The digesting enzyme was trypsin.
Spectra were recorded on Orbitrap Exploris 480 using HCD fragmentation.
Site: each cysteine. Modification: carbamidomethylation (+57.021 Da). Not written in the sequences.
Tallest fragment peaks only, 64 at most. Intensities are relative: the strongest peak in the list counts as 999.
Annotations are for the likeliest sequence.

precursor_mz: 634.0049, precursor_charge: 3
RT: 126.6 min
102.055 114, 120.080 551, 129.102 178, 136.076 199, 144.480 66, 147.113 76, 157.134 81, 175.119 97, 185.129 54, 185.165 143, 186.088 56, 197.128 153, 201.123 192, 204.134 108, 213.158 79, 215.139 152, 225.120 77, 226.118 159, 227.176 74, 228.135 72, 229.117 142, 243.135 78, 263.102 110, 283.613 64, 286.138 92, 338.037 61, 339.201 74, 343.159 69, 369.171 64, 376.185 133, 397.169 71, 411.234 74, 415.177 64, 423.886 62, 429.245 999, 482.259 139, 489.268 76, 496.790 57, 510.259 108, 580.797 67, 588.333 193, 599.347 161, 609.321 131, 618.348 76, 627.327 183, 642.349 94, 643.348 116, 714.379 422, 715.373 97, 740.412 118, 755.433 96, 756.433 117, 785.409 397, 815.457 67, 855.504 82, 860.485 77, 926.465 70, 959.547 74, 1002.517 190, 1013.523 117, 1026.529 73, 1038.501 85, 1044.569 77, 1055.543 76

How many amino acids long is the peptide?
Residue count: 18.

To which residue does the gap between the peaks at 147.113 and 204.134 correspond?
A gap of 57.021 fits glycine (G), residue mass 57.021.

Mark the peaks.
y1 +K 147.113
y2 +G 204.134
y4 +PQ 429.245
y6 +GI 599.347
y7 +D 714.379
y8 +A 785.409
y10 +DI 1013.523
y11^2 +F 580.797
b2 +EL 243.135
b4 +GD 415.177
b6 +IV 627.327
b7 +L 740.412
b9 +FD 1002.517
y1-H2O 129.102
y4-H2O 411.234
b2-H2O 225.120
b4-H2O 397.169
b5-H2O 510.259
b6-H2O 609.321
a1 102.055
a2 215.139
int. IA-CO 157.134
int. IA 185.129
int. IV-CO 185.165
int. QG 186.088
int. DI-CO 201.123
int. IV 213.158
int. PQ 226.118
int. DI 229.117
int. FD 263.102
int. LGD 286.138
int. IPQ 339.201
int. LFD 376.185
int. LFDI 489.268
immonium F 120.080

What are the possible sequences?
ELGDIVLFDIADGIPQGK (prob. 0.99)

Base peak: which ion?
That's y4 at m/z 429.245, in other words the last 4 residues (PQGK), charge 1+.

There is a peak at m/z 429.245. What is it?
The peak at m/z 429.245 belongs to y4, i.e. the last 4 residues (PQGK), charge 1+.

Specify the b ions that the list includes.
b2, b4, b6, b7 and b9.